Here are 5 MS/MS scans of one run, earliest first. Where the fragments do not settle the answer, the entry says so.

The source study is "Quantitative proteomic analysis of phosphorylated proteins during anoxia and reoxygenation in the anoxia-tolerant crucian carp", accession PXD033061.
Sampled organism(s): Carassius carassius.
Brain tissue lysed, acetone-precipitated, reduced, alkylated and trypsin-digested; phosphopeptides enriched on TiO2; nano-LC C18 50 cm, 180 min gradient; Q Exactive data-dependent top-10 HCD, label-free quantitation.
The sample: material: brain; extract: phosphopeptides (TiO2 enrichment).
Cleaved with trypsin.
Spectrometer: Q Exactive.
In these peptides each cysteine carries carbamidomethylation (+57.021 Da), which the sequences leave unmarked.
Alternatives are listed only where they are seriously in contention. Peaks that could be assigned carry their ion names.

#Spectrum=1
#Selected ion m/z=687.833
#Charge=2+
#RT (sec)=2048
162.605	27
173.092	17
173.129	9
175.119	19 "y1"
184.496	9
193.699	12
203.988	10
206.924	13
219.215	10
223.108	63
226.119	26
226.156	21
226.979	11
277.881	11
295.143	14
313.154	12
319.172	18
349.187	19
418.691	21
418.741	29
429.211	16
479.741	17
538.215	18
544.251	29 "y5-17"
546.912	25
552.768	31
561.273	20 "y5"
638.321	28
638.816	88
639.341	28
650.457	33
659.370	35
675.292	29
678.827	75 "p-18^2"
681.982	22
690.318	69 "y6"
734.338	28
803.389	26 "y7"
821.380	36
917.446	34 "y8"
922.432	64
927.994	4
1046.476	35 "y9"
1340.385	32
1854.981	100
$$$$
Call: QSLENLEANSNR [95%]
Modifications: none
Chemical formula: C54H91N19O23
Monoisotopic mass: 1373.6535 Da
Explained intensity: 24%
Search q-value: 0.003
Measured neutral mass: 1373.651 Da

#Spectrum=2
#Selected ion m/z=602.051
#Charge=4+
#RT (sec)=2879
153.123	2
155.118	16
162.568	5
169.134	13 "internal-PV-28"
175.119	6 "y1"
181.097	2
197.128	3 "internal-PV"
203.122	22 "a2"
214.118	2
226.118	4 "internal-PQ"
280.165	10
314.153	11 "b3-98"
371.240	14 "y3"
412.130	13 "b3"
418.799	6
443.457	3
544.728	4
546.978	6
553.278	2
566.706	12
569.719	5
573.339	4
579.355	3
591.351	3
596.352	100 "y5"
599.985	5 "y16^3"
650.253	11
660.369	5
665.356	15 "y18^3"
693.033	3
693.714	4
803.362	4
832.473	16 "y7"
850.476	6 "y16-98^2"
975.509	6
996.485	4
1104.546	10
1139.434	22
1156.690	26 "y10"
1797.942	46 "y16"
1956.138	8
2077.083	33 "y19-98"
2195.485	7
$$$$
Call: VMT[Phospho]PVTSGKTS[Phospho]PVKHVPQPVR [55%] or VMT[Phospho]PVTS[Phospho]GKTSPVKHVPQPVR [15%] or VMT[Phospho]PVT[Phospho]SGKTSPVKHVPQPVR [10%] or VMT[Phospho]PVTSGKT[Phospho]SPVKHVPQPVR [10%]
The doubt is over which residue is modified.
Measured neutral mass: 2404.175 Da

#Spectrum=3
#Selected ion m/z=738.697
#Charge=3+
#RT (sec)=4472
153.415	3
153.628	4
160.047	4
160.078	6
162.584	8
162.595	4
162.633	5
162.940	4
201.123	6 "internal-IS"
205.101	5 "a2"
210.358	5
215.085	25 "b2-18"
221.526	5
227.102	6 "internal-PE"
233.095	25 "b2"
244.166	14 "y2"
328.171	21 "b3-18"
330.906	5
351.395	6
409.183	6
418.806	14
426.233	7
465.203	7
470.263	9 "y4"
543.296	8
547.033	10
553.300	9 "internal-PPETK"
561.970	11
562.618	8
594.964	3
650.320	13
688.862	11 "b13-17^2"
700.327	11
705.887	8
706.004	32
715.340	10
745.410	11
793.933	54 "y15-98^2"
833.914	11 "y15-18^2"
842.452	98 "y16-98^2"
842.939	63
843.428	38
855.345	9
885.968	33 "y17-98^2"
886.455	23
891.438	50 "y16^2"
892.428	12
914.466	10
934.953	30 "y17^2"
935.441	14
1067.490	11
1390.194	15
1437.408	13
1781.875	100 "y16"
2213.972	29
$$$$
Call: MTISPPPETKPTLS[Phospho]PSPEPK [70%] or MTISPPPETKPTLSPS[Phospho]PEPK [10%] or MTISPPPETKPT[Phospho]LSPSPEPK [10%]
The doubt is over which residue is modified.
Measured neutral mass: 2213.069 Da

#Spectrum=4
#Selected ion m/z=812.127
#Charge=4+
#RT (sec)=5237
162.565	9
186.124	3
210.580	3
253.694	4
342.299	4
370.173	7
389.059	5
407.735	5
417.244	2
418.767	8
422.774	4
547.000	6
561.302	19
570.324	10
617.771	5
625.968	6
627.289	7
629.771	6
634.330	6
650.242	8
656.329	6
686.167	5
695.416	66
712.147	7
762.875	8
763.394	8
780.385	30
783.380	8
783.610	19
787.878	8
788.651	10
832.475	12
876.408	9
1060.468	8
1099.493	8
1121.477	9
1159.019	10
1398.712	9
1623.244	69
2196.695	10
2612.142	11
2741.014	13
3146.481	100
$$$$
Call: not identified
Measured neutral mass: 3244.479 Da

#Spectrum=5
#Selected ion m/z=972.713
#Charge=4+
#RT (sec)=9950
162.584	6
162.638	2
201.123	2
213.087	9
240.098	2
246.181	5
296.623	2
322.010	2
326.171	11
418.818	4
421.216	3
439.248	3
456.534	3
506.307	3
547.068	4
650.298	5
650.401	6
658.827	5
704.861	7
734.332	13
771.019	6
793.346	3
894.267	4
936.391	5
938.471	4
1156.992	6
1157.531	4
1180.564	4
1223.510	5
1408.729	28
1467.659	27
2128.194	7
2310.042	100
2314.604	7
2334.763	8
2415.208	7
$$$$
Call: unassigned
Measured neutral mass: 3886.823 Da